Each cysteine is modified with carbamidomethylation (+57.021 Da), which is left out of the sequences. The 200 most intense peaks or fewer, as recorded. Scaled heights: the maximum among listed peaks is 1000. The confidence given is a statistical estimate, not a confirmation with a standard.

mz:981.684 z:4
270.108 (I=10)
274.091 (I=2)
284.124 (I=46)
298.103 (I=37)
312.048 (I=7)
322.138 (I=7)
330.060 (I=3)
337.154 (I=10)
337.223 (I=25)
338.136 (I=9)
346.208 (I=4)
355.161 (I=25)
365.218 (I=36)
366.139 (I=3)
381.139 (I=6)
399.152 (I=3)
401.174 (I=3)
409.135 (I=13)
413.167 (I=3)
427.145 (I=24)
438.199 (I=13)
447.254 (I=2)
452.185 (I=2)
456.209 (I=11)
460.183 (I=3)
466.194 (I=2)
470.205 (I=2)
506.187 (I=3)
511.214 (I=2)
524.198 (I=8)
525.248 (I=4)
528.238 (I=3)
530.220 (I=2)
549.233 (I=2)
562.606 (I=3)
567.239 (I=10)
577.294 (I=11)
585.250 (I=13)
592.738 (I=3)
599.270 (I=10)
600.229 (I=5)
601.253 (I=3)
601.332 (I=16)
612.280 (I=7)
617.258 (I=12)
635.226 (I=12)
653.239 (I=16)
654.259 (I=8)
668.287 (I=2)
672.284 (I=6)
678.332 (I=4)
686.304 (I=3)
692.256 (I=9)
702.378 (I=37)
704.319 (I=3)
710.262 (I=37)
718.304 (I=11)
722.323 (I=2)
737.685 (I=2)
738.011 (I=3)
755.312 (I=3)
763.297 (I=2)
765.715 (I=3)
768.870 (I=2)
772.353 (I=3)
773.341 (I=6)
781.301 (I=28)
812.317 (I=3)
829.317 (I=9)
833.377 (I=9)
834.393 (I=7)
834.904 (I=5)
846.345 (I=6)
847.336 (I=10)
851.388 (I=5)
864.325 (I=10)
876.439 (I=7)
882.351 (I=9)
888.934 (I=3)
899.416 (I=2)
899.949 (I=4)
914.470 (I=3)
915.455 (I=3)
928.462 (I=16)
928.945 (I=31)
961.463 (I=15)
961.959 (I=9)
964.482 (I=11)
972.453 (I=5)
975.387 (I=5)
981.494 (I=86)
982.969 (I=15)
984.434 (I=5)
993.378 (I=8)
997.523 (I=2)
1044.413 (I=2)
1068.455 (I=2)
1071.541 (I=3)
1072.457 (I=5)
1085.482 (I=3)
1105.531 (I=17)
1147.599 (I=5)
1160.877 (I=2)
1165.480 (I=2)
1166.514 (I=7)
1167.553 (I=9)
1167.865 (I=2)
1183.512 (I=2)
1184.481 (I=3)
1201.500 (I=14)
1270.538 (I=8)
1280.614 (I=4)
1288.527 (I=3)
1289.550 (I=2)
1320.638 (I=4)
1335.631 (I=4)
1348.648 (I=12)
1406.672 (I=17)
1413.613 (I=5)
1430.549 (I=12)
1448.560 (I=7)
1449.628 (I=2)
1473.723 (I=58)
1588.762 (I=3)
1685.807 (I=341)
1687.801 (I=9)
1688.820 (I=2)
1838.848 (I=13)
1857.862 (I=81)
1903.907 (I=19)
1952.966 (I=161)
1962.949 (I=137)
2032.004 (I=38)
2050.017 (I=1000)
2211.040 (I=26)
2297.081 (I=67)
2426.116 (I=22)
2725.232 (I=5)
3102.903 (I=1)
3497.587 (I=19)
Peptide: (pyro)-QGEEPEGATESTGNQESCPPGIPDTGSASRPDTPGTAQK - probable, 90%
Modifications: cyclisation to pyroglutamate on the N-terminus | Explained intensity: 71% | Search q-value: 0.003 | From protein: Protein phosphatase 1 regulatory subunit 1A (Ppp1r1a, Q9ERT9) | Organism: Mus musculus | Observed mass: 3922.707 Da
Labelled peaks: 270.108 a3 | 284.124 int. PEG | 298.103 b3 | 346.208 y3 | 355.161 int. PEGA | 365.218 int. PPGI | 399.152 a4 | 401.174 int. TGNQ | 409.135 b4-18 | 413.167 int. GEEP | 427.145 b4 | 447.254 y4 | 456.209 int. PEGAT | 506.187 b5-18 | 524.198 b5 | 562.606 y17^3 | 577.294 int. PPGIPD | 585.250 int. PEGATE | 601.332 y6 | 635.226 b6-18 | 653.239 b6 | 678.332 y14-17^2 | 692.256 b7-18 | 702.378 y7 | 710.262 b7 | 763.297 b8-18 | 781.301 b8 | 834.393 y17-18^2 | 834.904 y17-18^2 iso1 | 882.351 b9 | 899.949 y18^2 | 928.462 y19^2 | 993.378 b10-18 | 1105.531 y22^2 | 1473.723 y15 | 1588.762 y16 | 1685.807 y17 | 1952.966 y20 | 2032.004 y21-18 | 2050.017 y21 | 2297.081 y23 | 2426.116 y24 | 2725.232 y27 | 3497.587 y35

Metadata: Source species: Mus musculus. Experimental condition: strain: NOD; material: pancreatic islets. Proteolytic enzyme: trypsin. Measurements were performed with timsTOF as the instrument. Fragments with a clear isotope pattern were recalculated as singly charged ions.